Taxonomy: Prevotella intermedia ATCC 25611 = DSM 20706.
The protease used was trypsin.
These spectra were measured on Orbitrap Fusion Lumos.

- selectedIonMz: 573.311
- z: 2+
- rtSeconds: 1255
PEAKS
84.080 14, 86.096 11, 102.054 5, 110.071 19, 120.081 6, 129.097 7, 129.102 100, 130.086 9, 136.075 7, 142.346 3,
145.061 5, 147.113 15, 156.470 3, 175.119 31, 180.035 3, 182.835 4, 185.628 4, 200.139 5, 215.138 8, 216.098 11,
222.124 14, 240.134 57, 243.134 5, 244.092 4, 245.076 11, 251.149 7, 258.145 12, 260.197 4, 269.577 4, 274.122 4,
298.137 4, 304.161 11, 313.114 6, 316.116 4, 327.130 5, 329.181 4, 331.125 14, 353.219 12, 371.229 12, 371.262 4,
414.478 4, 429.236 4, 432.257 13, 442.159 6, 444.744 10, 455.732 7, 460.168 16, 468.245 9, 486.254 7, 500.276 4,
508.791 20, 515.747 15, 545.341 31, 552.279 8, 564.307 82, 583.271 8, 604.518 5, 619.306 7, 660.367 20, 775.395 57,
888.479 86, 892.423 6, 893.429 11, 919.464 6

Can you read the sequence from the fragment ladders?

A neutral mass of 1144.607 Da follows from the precursor at m/z 573.311 with charge 2+.

The y series is read from the C-terminus and starts from water plus a proton (19.018):
y1 175.119: +156.101 = R
y2 304.161: +129.042 = E
y3 432.257: +128.096 = K
y4 545.341: +113.084 = L/I
y5 660.367: +115.026 = D
y6 775.395: +115.028 = D
y7 888.479: +113.084 = L/I
The gap from the last y ion to the whole peptide (MH+) is 257.14, which corresponds to a gap that may be A + W, or E + K, or R + T (this step gives no order)

The b-ion series, read from the N-terminus, with a start of 1.007 (one proton):
b2 258.145: +257.138 = a gap that may be E + K, or R + T (this step gives no order)
b3 371.229: +113.084 = L/I
b4 486.254: +115.025 = D

These steps get as far as {257.138}LDDLKER, leaving the gaps open. Mass does not tell L from I, so L stands for either.

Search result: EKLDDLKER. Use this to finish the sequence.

257.138 Da is EK, whose residues add up to 257.138.
The peptide's calculated mass is 1144.609 Da.

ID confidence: 99%
Matched peaks: 84.080 imm(K-NH3); 86.096 imm(L/I); 102.054 a1; 175.119 y1; 240.134 b2-H2O; 258.145 b2; 304.161 y2; 353.219 b3-H2O; 371.229 b3; 432.257 y3; 444.744 y7²⁺; 468.245 b4-H2O; 486.254 b4; 500.276 y8-NH3²⁺; 508.791 y8²⁺; 545.341 y4; 564.307 p-H2O²⁺; 583.271 b5-H2O; 660.367 y5; 775.395 y6; 888.479 y7